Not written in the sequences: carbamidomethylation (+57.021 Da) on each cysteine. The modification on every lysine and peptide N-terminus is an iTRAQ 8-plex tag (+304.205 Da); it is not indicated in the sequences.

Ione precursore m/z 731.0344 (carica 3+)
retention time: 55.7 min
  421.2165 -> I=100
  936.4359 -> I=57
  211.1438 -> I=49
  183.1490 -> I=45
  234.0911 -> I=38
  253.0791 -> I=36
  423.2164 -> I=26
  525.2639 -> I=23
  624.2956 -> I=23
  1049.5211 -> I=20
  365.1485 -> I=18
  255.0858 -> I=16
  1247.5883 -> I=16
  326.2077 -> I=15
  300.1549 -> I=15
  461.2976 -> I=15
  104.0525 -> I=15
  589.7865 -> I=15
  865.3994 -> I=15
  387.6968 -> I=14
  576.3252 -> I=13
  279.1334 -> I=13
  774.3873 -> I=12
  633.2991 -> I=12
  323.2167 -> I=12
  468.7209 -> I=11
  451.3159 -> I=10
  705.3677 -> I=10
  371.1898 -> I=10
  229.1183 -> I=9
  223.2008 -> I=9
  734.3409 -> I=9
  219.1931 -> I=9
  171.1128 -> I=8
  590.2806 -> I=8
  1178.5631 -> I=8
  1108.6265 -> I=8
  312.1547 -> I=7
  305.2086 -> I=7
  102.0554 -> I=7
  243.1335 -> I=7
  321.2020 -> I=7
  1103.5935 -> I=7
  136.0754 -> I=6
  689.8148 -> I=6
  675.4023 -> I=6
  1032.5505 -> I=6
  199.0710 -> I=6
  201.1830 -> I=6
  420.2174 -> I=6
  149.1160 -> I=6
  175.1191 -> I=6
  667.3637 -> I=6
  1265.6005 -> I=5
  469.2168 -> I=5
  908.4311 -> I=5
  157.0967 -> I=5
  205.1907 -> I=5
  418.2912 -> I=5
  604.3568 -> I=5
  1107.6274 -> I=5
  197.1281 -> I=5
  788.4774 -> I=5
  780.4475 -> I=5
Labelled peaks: y3 +PIP = 326.2077, b2 +GV = 461.2976, b3 +D = 576.3252, b4 +E = 705.3677, b5 +C = 865.3994, b6 +A = 936.4359, b7 +I = 1049.5211, b8 +E = 1178.5631, b9 +S = 1265.6005, y2-18 = 211.1438, b9-18 = 1247.5883, int. AVE = 300.1549, int. AVEA = 371.1898, Imm-E = 102.0554, Imm-M = 104.0525
Peptide: GVDECAIESMAVEAVPIP - 99%
PTMs: only the fixed ones; Elemental formula: C87[13C]7H155N22[15N]O32S2; Precursor mass error: -1.9 ppm; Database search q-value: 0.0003; Precursor neutral mass: 2190.081 Da

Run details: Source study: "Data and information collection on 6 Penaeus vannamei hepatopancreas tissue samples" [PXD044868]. Sample: Penaeus vannamei. The sample: material: hepatopancreas; treatment: white spot syndrome virus infection; time: 12 h post infection. Proteins were subjected to digestion with trypsin. The mass spectrometer was Q Exactive HF.